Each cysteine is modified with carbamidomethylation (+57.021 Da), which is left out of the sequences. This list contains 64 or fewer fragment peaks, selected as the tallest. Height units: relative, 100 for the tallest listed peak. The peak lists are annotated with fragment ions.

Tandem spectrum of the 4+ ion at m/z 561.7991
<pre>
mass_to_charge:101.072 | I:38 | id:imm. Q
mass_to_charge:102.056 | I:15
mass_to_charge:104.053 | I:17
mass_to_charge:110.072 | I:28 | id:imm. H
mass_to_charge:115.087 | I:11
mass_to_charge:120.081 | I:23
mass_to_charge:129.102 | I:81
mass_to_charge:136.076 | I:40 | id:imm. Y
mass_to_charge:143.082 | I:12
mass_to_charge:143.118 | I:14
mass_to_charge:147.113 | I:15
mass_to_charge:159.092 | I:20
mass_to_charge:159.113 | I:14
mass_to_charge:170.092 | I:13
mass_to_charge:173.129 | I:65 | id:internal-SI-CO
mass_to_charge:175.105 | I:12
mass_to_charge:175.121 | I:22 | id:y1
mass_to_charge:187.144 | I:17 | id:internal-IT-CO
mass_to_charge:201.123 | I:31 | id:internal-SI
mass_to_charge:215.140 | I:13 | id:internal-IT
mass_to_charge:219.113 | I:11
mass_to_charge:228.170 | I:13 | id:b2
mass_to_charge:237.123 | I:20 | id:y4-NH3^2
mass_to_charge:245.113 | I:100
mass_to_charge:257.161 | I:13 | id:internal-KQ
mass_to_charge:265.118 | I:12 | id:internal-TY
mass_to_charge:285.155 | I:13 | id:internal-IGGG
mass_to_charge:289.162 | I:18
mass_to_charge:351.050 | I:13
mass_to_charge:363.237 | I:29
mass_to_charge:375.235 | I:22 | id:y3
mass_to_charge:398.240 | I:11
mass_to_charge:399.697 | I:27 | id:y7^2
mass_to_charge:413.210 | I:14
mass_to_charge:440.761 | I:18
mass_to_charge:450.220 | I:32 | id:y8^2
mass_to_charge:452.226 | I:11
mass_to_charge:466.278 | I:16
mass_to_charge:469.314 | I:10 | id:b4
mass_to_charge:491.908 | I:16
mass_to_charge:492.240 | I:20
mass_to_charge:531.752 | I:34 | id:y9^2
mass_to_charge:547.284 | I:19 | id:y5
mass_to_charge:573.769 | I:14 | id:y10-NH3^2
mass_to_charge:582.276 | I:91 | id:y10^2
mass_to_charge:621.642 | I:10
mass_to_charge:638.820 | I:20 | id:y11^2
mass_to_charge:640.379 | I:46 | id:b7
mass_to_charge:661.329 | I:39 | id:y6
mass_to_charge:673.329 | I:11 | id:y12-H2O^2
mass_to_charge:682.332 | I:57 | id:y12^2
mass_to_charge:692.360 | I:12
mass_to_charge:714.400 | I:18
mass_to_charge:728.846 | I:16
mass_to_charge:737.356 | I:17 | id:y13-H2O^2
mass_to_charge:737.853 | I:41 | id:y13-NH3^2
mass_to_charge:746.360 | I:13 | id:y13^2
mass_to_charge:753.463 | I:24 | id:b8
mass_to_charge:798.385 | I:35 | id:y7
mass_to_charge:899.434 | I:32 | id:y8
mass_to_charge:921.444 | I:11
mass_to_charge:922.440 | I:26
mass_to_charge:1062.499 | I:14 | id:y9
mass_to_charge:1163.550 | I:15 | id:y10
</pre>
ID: VKQIGGGIQSITYTHNGDISR (confidence 0.99)
Modifications: none; Precursor mass error: +0.6 ppm; Explained intensity: 60%; Cleavages seen: 14 of 20; Protein: DNA-directed RNA polymerase, mitochondrial (POLRMT, O00411); Position in protein: 1088-1108; Measured neutral mass: 2243.167 Da

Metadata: The analysed material came from Homo sapiens. Sample details: strain: HEK293T; medium: DMEM with 10% fetal calf serum and 2 mM glutamine; method: Q Exactive, HCD, label-free. enzyme=trypsin. Fragmentation = HCD.